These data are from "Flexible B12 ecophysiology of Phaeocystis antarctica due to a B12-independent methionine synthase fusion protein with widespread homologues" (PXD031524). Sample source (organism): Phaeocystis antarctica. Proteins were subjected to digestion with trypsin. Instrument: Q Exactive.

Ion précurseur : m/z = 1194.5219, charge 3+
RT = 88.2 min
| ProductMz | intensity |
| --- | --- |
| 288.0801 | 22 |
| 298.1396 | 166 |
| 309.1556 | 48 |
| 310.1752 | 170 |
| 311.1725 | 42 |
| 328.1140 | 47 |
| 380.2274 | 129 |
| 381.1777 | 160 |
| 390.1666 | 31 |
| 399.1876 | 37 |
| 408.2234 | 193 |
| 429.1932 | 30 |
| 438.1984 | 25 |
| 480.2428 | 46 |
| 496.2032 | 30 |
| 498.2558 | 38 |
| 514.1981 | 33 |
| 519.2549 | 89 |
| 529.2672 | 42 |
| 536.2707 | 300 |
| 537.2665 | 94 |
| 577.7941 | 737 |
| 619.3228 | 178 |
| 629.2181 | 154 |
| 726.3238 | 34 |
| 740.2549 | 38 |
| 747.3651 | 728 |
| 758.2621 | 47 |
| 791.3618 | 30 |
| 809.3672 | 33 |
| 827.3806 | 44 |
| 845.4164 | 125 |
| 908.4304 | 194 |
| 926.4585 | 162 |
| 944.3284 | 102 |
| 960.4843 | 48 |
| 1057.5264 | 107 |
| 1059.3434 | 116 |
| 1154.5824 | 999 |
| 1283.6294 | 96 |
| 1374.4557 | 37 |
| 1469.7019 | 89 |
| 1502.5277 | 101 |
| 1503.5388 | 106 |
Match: EIADPEATVPDDWDEADDGAWEPPNVPNPEYK (0.90)
PTMs: none
Monoisotopic mass: 3580.5430 Da
Bond coverage: 11 of 31
Protein match: Calreticulin (PANT1444_LOCUS4700, A0A7S0HGS6)
Neutral mass: 3580.544 Da
Order not fixed by the main ion series: E1-D4, P5-A7, V9-A20, N25-V26, P27-N28, P29-E30, Y31-K32
Matched peaks:
m/z 288.08: internal DDG
m/z 298.14: internal PEA
m/z 309.16: internal PPN
m/z 310.18: y2
m/z 311.17: internal PNV
m/z 328.11: internal PDD
m/z 390.17: internal PEY
m/z 399.19: internal PEAT
m/z 408.22: internal PPNV
m/z 429.19: b4
m/z 438.20: internal EPPN
m/z 498.26: internal PEATV
m/z 529.27: y9++
m/z 536.27: y4
m/z 577.79: y10++
m/z 619.32: internal PPNVPN
m/z 629.22: internal PDDWD
m/z 726.32: b7
m/z 747.37: y6
m/z 758.26: internal PDDWDE
m/z 809.37: b8-H2O
m/z 827.38: b8
m/z 908.43: b9-H2O
m/z 960.48: y8
m/z 1057.53: y9
m/z 1154.58: y10
m/z 1283.63: y11
m/z 1469.70: y12